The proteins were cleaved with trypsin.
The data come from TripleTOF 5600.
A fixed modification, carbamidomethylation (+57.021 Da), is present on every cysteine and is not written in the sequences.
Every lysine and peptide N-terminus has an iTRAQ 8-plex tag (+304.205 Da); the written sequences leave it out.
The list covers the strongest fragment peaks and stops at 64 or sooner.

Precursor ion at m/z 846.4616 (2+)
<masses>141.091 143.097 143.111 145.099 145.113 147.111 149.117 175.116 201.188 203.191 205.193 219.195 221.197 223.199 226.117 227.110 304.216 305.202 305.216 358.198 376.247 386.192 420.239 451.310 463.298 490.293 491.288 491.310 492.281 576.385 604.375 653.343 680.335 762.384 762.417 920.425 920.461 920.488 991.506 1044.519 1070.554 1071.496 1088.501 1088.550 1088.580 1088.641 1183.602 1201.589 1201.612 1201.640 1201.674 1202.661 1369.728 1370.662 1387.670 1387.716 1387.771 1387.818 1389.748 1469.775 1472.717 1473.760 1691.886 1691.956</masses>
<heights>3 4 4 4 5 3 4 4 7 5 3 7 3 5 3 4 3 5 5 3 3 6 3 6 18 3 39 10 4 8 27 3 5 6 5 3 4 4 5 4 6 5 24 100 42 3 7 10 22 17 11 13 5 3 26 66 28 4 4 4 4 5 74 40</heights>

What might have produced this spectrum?
WLPAGTGPQAFSR - secure, 99%

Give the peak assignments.
1088.550 y11, 491.288 b1, 604.375 b2, 463.298 a1, 1201.640 y12, 576.385 a2, 1183.602 y12-H2O, 762.384 y7, 1070.554 y11-H2O, 991.506 y10, 920.461 y9, 175.116 y1, 226.117 internal PAG

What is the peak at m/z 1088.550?
That peak, m/z 1088.550, is y11: the last 11 residues (PAGTGPQAFSR), charge 1+.